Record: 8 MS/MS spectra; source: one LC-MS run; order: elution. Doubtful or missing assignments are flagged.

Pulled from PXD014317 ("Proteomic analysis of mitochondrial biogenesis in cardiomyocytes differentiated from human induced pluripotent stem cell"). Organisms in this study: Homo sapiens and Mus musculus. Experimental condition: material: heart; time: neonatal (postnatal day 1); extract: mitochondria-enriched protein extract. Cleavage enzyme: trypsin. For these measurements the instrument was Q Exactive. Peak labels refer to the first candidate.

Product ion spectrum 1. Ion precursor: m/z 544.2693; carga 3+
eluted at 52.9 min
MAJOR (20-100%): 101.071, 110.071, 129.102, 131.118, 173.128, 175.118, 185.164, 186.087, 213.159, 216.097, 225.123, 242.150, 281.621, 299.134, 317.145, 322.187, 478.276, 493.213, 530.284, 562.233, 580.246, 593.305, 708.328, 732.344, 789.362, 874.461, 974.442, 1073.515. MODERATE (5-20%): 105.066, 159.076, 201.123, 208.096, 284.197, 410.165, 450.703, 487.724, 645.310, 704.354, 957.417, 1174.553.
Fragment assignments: 175.118 is y1 +R | 322.187 is y2 +F | 530.284 is y4 +AH | 645.310 is y5 +D | 732.344 is y6 +S | 789.362 is y7 +G | 974.442 is y9 +GQ | 487.724 is y9++ | 1073.515 is y10 +V | 1174.553 is y11 +T | 242.150 is b2 +IQ | 450.703 is y8-NH3++ | 957.417 is y9-NH3 | 225.123 is b2-NH3 | 173.128 is int TV-CO | 186.087 is int GQ | 201.123 is int TV | 216.097 is int QS | 299.134 is int SQT-H2O | 317.145 is int SQT | 101.071 is immonium Q | 110.071 is immonium H
Call: IQSQTVGQGSDAHFR (prob. 99%)
Elemental formula: C68H107N23O24; Matched intensity: 58%

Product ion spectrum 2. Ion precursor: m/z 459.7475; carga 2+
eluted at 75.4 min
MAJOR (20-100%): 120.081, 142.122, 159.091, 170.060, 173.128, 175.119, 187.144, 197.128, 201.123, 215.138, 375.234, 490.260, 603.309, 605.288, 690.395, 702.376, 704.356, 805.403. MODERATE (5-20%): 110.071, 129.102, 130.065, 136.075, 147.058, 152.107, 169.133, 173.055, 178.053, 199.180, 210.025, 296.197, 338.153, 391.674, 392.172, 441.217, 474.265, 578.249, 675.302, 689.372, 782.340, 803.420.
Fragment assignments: 175.119 is y1 +R | 375.234 is y3 +VT | 490.260 is y4 +D | 605.288 is y5 +D | 704.356 is y6 +V | 805.403 is y7 +T | 215.138 is b2 +IT | 197.128 is b2-H2O | 296.197 is b3-H2O | 187.144 is a2 | 173.128 is int TV-CO | 201.123 is int TV
Call: ITVDDVTR (prob. 99%)
Elemental formula: C38H67N11O15; Matched intensity: 55%

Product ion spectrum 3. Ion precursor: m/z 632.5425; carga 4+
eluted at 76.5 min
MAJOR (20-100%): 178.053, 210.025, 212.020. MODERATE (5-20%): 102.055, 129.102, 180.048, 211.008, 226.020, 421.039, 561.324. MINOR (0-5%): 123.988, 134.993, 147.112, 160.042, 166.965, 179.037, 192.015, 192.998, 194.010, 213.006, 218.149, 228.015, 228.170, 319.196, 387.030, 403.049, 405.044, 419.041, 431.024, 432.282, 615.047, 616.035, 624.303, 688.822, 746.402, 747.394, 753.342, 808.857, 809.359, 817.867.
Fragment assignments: 147.112 is y1 +K | 218.149 is y2 +A | 319.196 is y3 +T | 432.282 is y4 +L | 561.324 is y5 +E | 746.402 is y7 +NA | 228.170 is b2 +VK | 624.303 is b10++ | 688.822 is b11++ +E | 753.342 is b12++ +E | 817.867 is b13++ +E | 129.102 is y1-H2O | 808.857 is b13-H2O++ | 809.359 is b13-NH3++ | 102.055 is immonium E
Call: VKEM[+15.9949]TERLEDEEEM[+15.9949]NAELTAK (prob. 90%)
Elemental formula: C102H171N27O43S2; Matched intensity: 18%

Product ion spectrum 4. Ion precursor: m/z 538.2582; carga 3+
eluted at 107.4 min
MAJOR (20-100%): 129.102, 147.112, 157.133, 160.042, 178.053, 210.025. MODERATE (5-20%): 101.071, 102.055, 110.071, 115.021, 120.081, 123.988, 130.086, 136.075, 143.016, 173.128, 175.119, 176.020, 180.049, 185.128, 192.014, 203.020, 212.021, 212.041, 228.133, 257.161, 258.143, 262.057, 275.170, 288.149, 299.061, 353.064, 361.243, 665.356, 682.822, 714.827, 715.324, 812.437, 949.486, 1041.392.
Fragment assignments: 147.112 is y1 +K | 275.170 is y2 +Q | 665.356 is y6 | 812.437 is y7 +F | 949.486 is y8 +H | 714.827 is y12++ | 185.128 is b2 +AL | 129.102 is y1-H2O | 130.086 is y1-NH3 | 257.161 is y2-H2O | 258.143 is y2-NH3 | 682.822 is y12-CH4SO++ | 157.133 is a2 | 101.071 is immonium Q | 110.071 is immonium H | 120.081 is immonium F | 136.075 is immonium Y | 715.324 is y12++ isotope
Call: ALSNMM[+15.9949]HFGGYIQK (prob. 45%); ALSNM[+15.9949]MHFGGYIQK (prob. 45%)
Positional isomers that this scan does not fully resolve.

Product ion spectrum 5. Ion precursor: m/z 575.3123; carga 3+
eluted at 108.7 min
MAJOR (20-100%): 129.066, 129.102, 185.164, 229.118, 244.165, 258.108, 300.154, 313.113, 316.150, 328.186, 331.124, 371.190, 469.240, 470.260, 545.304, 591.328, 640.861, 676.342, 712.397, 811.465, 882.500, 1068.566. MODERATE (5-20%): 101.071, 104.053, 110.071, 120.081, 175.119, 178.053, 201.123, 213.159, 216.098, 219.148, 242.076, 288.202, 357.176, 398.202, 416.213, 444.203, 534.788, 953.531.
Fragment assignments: 244.165 is y2 +PK | 470.260 is y4 +PE | 712.397 is y7 +GGK | 811.465 is y8 +V | 882.500 is y9 +A | 953.531 is y10 +A | 1068.566 is y11 +D | 534.788 is y11++ | 591.328 is y12++ +L | 640.861 is y13++ +V | 129.066 is b2 +AG | 216.098 is b3 +S | 331.124 is b4 +D | 444.203 is b5 +L | 129.102 is y1-H2O | 313.113 is b4-H2O | 101.071 is a2 | 416.213 is a5 | 185.164 is int LV-CO | 201.123 is int DL-CO | 213.159 is int LV | 229.118 is int DL | 258.108 is int DAA | 300.154 is int LDA | 316.150 is int SDL | 328.186 is int DLV | 357.176 is int DAAV | 371.190 is int LDAA
Call: AGSDLVLDAAVGGKPEPK (prob. 99%)
Elemental formula: C75H126N20O26; Matched intensity: 76%

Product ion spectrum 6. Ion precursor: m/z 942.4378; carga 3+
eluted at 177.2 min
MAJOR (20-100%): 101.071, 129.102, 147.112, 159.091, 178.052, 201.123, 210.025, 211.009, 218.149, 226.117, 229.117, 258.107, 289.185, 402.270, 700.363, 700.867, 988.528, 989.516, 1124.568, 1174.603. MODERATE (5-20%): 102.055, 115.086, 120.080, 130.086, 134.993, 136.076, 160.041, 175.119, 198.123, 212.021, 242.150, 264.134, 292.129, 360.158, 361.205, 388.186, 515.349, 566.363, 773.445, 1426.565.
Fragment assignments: 147.112 is y1 +K | 218.149 is y2 +A | 289.185 is y3 +A | 402.270 is y4 +I | 515.349 is y5 +L | 988.528 is y9 | 1174.603 is y10 +W | 700.363 is y12++ +PQ | 229.117 is b2 +VE | 360.158 is b3 +M | 129.102 is y1-H2O | 130.086 is y1-NH3 | 201.123 is a2 | 198.123 is int PQ-CO | 226.117 is int PQ | 242.150 is int QL | 258.107 is int EQ | 101.071 is immonium Q | 102.055 is immonium E | 120.080 is immonium F | 159.091 is immonium W | 700.867 is y12++ isotope
Call: VEMFFKDDANNDPQWSEEQLIAAK (prob. 90%)
Elemental formula: C125H185N31O42S; Matched intensity: 65%; Protein's organism: Mus musculus

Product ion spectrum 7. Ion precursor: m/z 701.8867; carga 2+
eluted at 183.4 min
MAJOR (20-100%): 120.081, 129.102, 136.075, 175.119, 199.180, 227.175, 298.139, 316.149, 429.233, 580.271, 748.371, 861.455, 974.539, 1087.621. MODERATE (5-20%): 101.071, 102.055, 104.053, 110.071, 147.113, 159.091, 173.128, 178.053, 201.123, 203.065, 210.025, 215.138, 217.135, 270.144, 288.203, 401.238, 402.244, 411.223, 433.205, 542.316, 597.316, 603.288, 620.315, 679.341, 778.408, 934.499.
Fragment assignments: 147.113 is y1 +K | 748.371 is y6 | 861.455 is y7 +L | 974.539 is y8 +L | 1087.621 is y9 +L | 201.123 is b2 +TV | 316.149 is b3 +D | 429.233 is b4 +L | 542.316 is b5 +L | 129.102 is y1-H2O | 298.139 is b3-H2O | 411.223 is b4-H2O | 620.315 is b11-NH3++ | 173.128 is a2 | 401.238 is a4 | 199.180 is int LL-CO | 227.175 is int LL | 101.071 is immonium Q | 102.055 is immonium E
Call: TVDLLLKEQSEK (prob. 60%); TVLDLLKEQSEK (prob. 15%); TDVLISVLDSNVK (prob. 5%)

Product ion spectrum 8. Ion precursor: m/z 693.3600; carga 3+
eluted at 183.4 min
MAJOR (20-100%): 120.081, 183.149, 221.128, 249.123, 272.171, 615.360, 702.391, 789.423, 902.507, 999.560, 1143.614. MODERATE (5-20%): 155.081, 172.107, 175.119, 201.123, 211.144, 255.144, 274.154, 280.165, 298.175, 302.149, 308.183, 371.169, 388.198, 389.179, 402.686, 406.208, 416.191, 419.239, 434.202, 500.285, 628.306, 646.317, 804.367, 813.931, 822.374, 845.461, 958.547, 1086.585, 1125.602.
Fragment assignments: 175.119 is y1 +R | 272.171 is y2 +P | 419.239 is y3 +F | 615.360 is y5 +PV | 308.183 is y5++ | 702.391 is y6 +S | 789.423 is y7 +S | 902.507 is y8 +L | 999.560 is y9 +P | 500.285 is y9++ | 1086.585 is y10 +S | 1143.614 is y11 +G | 249.123 is b2 +TF | 434.202 is b5 +GGA | 822.374 is b9 | 255.144 is y2-NH3 | 1125.602 is y11-H2O | 813.931 is y16-H2O++ | 416.191 is b5-H2O | 804.367 is b9-H2O | 221.128 is a2 | 406.208 is a5 | 155.081 is int PG | 183.149 is int PL-CO | 201.123 is int SL | 211.144 is int PL | 280.165 is int SPL-H2O | 298.175 is int SPL | 302.149 is int PGF | 389.179 is int PGFS | 120.081 is immonium F
Call: TFGGAPGFSLGSPLSSPVFPR (prob. 99%)
Elemental formula: C97H144N24O27; Matched intensity: 90%; Protein's organism: Mus musculus